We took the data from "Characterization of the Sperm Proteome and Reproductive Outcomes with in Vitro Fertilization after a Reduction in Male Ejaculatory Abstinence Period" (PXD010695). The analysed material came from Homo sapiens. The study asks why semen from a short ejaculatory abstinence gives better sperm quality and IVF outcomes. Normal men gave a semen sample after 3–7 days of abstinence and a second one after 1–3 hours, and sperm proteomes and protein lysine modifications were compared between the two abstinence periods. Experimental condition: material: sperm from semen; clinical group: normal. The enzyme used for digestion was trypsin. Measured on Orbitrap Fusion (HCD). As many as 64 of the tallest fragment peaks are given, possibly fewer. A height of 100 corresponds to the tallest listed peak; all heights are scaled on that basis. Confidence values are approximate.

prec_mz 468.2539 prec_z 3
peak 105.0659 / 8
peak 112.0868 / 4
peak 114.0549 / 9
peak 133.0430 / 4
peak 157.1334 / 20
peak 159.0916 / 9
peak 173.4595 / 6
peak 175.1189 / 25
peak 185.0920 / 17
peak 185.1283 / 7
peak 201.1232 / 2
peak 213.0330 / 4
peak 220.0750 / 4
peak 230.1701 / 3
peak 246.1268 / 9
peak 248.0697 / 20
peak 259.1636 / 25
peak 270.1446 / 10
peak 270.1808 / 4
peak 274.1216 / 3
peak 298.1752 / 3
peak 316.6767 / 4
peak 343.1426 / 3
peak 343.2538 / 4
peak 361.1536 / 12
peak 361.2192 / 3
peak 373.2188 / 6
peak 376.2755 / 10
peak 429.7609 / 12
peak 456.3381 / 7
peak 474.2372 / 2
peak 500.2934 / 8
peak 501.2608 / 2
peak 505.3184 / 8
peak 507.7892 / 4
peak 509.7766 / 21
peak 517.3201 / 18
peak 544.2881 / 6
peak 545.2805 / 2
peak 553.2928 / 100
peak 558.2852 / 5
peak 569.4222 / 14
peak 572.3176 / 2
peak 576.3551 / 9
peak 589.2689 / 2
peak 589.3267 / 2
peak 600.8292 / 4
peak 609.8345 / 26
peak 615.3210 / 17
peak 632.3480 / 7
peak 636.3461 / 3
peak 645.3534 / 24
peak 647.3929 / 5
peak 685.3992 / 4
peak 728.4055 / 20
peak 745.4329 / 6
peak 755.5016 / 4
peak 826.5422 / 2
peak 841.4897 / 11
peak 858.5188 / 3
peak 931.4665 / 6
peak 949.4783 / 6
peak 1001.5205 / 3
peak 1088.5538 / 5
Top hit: [Acetyl]-AALSC[Carbamidomethyl]LLDSVRR (0.99)
Elemental formula: C58H103N19O19S
Share of listed intensity explained: 77%
Backbone bonds with an ion: 9 of 11
Organism: Homo sapiens
Observed mass: 1401.740 Da
Stretches of unproven order: S9-R11
Fragment ions:
peak 105.0659 / 8 n/a
peak 112.0868 / 4 Imm-R-NH3
peak 114.0549 / 9 b1
peak 133.0430 / 4 Imm-C(cam)
peak 157.1334 / 20 internal AL-CO
peak 159.0916 / 9 n/a
peak 173.4595 / 6 n/a
peak 175.1189 / 25 y1
peak 185.0920 / 17 b2
peak 185.1283 / 7 internal AL
peak 201.1232 / 2 internal LS
peak 213.0330 / 4 n/a
peak 220.0750 / 4 internal SC[Carbamidomethyl]-CO
peak 230.1701 / 3 n/a
peak 246.1268 / 9 internal C[Carbamidomethyl]L-CO
peak 248.0697 / 20 internal SC[Carbamidomethyl]
peak 259.1636 / 25 y4++
peak 270.1446 / 10 n/a
peak 270.1808 / 4 a3
peak 274.1216 / 3 internal C[Carbamidomethyl]L
peak 298.1752 / 3 b3
peak 316.6767 / 4 y5++
peak 343.1426 / 3 internal LSC[Carbamidomethyl]-H2O
peak 343.2538 / 4 n/a
peak 361.1536 / 12 internal LSC[Carbamidomethyl]
peak 361.2192 / 3 n/a
peak 373.2188 / 6 y6++
peak 376.2755 / 10 n/a
peak 429.7609 / 12 y7++
peak 456.3381 / 7 n/a
peak 474.2372 / 2 internal LSC[Carbamidomethyl]L
peak 500.2934 / 8 y4-NH3
peak 501.2608 / 2 y8-NH3++
peak 505.3184 / 8 n/a
peak 507.7892 / 4 n/a
peak 509.7766 / 21 y8++
peak 517.3201 / 18 y4
peak 544.2881 / 6 y9-H2O++
peak 545.2805 / 2 n/a
peak 553.2928 / 100 y9++
peak 558.2852 / 5 n/a
peak 569.4222 / 14 n/a
peak 572.3176 / 2 n/a
peak 576.3551 / 9 n/a
peak 589.2689 / 2 n/a
peak 589.3267 / 2 n/a
peak 600.8292 / 4 y10-H2O++
peak 609.8345 / 26 y10++
peak 615.3210 / 17 y5-NH3
peak 632.3480 / 7 y5
peak 636.3461 / 3 y11-H2O++
peak 645.3534 / 24 y11++
peak 647.3929 / 5 n/a
peak 685.3992 / 4 n/a
peak 728.4055 / 20 y6-NH3
peak 745.4329 / 6 y6
peak 755.5016 / 4 n/a
peak 826.5422 / 2 n/a
peak 841.4897 / 11 y7-NH3
peak 858.5188 / 3 y7
peak 931.4665 / 6 n/a
peak 949.4783 / 6 n/a
peak 1001.5205 / 3 y8-NH3
peak 1088.5538 / 5 y9-NH3